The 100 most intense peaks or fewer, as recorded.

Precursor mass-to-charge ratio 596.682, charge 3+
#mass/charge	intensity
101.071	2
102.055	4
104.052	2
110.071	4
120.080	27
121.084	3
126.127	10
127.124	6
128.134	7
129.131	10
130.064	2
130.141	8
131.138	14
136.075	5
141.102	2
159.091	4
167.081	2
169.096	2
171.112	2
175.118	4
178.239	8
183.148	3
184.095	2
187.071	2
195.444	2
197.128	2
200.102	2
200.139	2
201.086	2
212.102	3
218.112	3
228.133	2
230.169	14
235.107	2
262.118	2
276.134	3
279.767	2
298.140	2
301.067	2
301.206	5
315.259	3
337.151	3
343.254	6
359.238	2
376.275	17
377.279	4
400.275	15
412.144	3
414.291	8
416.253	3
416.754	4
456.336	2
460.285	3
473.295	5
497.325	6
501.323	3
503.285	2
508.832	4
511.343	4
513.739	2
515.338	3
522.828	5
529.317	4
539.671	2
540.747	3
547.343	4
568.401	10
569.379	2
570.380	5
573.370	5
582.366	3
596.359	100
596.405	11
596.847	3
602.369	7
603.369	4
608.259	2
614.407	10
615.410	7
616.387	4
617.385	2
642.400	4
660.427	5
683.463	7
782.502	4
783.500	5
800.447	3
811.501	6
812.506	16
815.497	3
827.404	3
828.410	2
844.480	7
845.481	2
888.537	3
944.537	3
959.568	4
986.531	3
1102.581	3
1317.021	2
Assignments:
175.118 → y1
359.238 → y3
460.285 → y4
573.370 → y5
815.497 → y7
944.537 → y8
301.206 → b1
529.317 → b3
642.400 → b4
1102.581 → b8
501.323 → a3
614.407 → a4
102.055 → imm E
230.169 → cleaved tag
126.127 → tag reporter
127.124 → tag reporter
128.134 → tag reporter
129.131 → tag reporter
130.141 → tag reporter
131.138 → tag reporter
615.410 → a4 isotope
Best hit: [+229.1629]-ADLLTTEEILTLAR (confidence 90%)
Modified residues: a TMT 6/10/11-plex tag on the N-terminus | Calculated monoisotopic mass: 1787.0243 Da | Matched intensity: 22% | Source protein: Radical SAM core domain-containing protein (MOCS1, A0ABI7ZWZ7) | Residues: 99-112 | Measured neutral mass: 1787.024 Da

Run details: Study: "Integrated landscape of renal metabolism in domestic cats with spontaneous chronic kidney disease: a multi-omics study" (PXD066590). Organism(s): Felis catus. Experimental condition: material: kidney cortex. Cleavage enzyme: trypsin. MS used: Orbitrap Fusion Lumos.